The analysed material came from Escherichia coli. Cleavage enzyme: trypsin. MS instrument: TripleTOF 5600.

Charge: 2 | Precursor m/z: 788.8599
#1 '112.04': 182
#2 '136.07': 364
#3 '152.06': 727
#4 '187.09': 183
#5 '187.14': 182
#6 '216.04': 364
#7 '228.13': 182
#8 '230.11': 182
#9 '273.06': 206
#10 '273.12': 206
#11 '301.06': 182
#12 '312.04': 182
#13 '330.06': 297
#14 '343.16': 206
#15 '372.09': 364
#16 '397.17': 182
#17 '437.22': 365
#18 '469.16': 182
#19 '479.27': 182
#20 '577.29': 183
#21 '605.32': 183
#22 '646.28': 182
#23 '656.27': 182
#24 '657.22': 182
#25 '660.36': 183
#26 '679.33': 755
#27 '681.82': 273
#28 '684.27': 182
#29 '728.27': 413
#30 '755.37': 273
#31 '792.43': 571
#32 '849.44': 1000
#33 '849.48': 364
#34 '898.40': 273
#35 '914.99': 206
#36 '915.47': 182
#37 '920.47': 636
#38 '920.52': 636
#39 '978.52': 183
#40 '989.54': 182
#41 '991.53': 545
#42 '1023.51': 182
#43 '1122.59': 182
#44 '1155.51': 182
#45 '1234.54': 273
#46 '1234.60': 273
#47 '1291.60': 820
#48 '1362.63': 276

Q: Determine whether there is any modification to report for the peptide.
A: Yes. To be listed: phosphorylation on Y5.

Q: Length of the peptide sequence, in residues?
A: It has 14 residues.

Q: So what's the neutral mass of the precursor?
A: The m/z less the proton mass (1.00728), all multiplied by 2, is 1575.705 Da.

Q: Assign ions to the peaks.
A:
y7: 849.44
y5: 679.33
y8: 920.47
y6: 792.43
y9: 991.53
b7: 728.27
y3: 437.22
int. AGY(+79.97): 372.09
y12: 1362.63
y12 2+: 681.82
y10: 1234.54
y2-NH3: 273.12
b4: 343.16
y11 2+: 646.28
b6: 657.22

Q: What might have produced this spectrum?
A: DVAGY(+79.97)AAGLELFDR
Match probability: 0.99

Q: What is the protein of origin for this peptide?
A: Phosphopentomutase (deoB, P0A6K8), residues 314 to 327.

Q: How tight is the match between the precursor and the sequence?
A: Since the calculated m/z is 788.8558, the error works out to +5.2 ppm.

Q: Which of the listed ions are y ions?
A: y3, y5, y6, y7, y8, y9, y10, y11 and y12.